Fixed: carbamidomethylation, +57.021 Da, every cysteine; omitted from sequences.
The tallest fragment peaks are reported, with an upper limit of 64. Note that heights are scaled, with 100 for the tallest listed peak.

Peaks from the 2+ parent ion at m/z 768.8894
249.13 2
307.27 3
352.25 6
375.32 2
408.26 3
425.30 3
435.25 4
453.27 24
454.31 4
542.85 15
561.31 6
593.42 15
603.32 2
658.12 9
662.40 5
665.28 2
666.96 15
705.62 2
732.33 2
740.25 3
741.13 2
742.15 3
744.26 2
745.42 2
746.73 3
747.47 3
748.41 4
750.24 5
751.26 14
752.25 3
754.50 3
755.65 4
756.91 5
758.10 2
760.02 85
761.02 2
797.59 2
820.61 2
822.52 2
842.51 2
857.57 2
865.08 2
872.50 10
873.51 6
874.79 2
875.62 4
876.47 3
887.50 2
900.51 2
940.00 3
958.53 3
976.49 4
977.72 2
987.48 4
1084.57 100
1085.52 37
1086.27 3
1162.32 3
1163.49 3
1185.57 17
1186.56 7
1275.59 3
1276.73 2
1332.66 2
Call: GFFTPDPLTWLDK (confidence 0.99)
Formula: C75H105N15O20
Calculated mass: 1535.7660 Da
Precursor mass error: -1.2 ppm
Backbone bonds with an ion: 9 of 12
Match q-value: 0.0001
Measured neutral mass: 1535.764 Da
Order not fixed by the main ion series: G1-F2, P7-L8, D12-K13
Interpreted peaks: 352.25: b3, 375.32: y3, 425.30: a4, 435.25: b4-H2O, 453.27: b4, 454.31: b4 isotope, 542.85: y9++, 561.31: y4, 593.42: y10++, 658.12: y11-H2O++, 662.40: y5, 665.28: b6, 666.96: y11++, 744.26: b7-H2O, 760.02: precursor-H2O++, 872.50: y7, 873.51: y7 isotope, 958.53: b9-H2O, 976.49: b9, 987.48: y8, 1084.57: y9, 1085.52: y9 isotope, 1185.57: y10, 1186.56: y10 isotope, 1275.59: b11, 1276.73: b11 isotope, 1332.66: y11

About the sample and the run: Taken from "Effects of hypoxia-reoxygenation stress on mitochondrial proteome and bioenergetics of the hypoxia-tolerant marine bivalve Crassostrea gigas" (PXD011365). Sample: Magallana gigas. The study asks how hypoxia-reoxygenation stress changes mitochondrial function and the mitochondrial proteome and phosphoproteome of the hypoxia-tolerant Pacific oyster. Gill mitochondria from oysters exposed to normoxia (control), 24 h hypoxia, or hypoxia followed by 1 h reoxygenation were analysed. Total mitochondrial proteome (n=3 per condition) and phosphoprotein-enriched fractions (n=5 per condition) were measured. Conditions of this sample: material: gill mitochondria; extract: phosphoprotein-enriched mitochondrial proteins. Proteins were proteolysed with trypsin. Low-resolution MS/MS; allow 0.5 m/z on fragment masses.